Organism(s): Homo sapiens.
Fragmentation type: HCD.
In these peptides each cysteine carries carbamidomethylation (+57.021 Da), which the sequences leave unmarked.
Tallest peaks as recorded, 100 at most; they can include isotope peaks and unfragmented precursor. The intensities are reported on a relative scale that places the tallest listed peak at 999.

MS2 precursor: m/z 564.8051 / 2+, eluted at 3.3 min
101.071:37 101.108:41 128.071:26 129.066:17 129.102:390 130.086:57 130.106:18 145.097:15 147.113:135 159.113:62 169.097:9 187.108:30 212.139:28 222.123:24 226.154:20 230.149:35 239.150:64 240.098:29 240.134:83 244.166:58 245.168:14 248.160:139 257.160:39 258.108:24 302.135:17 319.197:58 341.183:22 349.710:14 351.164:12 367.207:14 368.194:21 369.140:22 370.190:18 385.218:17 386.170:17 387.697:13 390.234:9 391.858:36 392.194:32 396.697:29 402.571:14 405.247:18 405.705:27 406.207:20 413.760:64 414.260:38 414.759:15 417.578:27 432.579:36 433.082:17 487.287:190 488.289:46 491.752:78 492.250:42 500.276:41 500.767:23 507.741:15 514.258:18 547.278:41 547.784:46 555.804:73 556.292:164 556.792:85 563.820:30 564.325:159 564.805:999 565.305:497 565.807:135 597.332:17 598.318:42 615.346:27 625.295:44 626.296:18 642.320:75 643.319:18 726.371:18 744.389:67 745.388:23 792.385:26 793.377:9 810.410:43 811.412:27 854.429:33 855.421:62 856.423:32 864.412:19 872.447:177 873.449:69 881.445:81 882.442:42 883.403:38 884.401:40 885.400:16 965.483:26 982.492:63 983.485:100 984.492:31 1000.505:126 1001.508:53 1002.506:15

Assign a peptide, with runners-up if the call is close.
KQQEQPAATK
P(correct): 99%

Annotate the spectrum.
prec 2+ = 564.81 | prec 2+ iso1 = 565.31 | y1-H2O = 129.10 | y5 = 487.29 | y8 = 872.45 | prec-NH3 2+ = 556.29 | y2 = 248.16 | prec 2+ iso2 = 565.81 | y1 = 147.11 | y9 = 1000.51 | y9-NH3 = 983.49 | prec-NH3 2+ iso1 = 556.79 | b2-NH3 = 240.13 | b8 = 881.45 | b9 2+ = 491.75 | b5 = 642.32 | prec-H2O 2+ = 555.80 | y8 iso1 = 873.45 | y7 = 744.39 | b2-H2O = 239.15 | b9 = 982.49 | y8-NH3 = 855.42 | y3 = 319.20 | y1-NH3 = 130.09 | y9 iso1 = 1001.51 | y5 iso1 = 488.29 | b5-NH3 = 625.30 | b7 = 810.41 | b8 iso1 = 882.44 | y6-NH3 = 598.32 | b9 2+ iso1 = 492.25 | a1 = 101.11 | b2 = 257.16 | immonium Q = 101.07 | y2-H2O = 230.15 | y8-H2O = 854.43 | y8-NH3 iso1 = 856.42 | y9-NH3 iso1 = 984.49 | internal-QE-H2O = 240.10 | b7 2+ = 405.71 | y6 = 615.35 | b7 iso1 = 811.41 | internal-QE = 258.11 | y7 iso1 = 745.39 | internal-PAAT = 341.18 | b3-NH3 = 368.19 | b7 2+ iso1 = 406.21 | b8-NH3 = 864.41 | b5 iso1 = 643.32 | y1-H2O iso1 = 130.11 | b6 2+ = 370.19 | b5-NH3 iso1 = 626.30 | y7-H2O = 726.37 | b4 = 514.26 | y6-H2O = 597.33 | b3 = 385.22 | y9 iso2 = 1002.51 | b3-H2O = 367.21 | internal-PA = 169.10 | y4 = 390.23 | b7-NH3 = 793.38